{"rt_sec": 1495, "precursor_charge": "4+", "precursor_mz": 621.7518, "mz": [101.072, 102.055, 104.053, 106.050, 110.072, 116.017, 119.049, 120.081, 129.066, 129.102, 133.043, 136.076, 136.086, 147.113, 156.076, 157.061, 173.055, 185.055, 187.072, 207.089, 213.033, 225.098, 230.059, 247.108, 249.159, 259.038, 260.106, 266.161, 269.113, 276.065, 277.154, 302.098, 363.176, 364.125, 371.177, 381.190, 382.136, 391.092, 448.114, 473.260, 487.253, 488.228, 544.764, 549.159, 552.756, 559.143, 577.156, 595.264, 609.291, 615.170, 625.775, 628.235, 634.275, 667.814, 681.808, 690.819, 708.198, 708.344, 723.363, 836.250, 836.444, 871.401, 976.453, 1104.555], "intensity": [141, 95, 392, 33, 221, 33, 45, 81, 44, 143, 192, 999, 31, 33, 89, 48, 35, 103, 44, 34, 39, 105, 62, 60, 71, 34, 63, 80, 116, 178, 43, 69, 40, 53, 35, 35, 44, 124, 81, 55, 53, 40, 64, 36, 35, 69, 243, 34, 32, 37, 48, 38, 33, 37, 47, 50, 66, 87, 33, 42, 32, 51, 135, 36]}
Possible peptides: {"C(cam)DDGEMQYEDHKPIC(cam)SHLYS": "99%"}
PTMs: carbamidomethylation on C1 and carbamidomethylation on C15 | Molecular formula: C103H150N28O38S3 | Calculated monoisotopic mass: 2482.9828 Da | Precursor error: -1.9 ppm | Bonds covered: 10 of 19 | Neutral mass: 2482.978 Da | Order taken from the database: C1-D2, Y8-H11, P13-L18
Interpreted peaks: 106.050 y1, 269.113 y2, 976.453 y8, 1104.555 y9, 276.065 b2, 391.092 b3, 448.114 b4, 577.156 b5, 708.198 b6, 836.250 b7, 559.143 b5-H2O, 133.043 a1, 549.159 a5, 173.055 internal DG, 187.072 internal GE, 207.089 internal SH-H2O, 225.098 internal SH, 249.159 internal LY-CO, 260.106 internal MQ, 266.161 internal HK, 277.154 internal LY, 302.098 internal DGE, 364.125 internal EDH-H2O, 371.177 internal PIC(cam), 381.190 internal DHK, 382.136 internal EDH, 595.264 internal PIC(cam)SH, 101.072 imm Q, 102.055 imm E, 104.053 imm M, 110.072 imm H, 136.076 imm Y

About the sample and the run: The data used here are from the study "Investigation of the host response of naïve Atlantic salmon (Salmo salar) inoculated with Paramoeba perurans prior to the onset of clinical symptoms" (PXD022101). Source species: Salmo salar. Sample details: material: blood serum. Proteolysis was carried out with trypsin. Peptides were fragmented with HCD and the spectra were recorded on Q Exactive.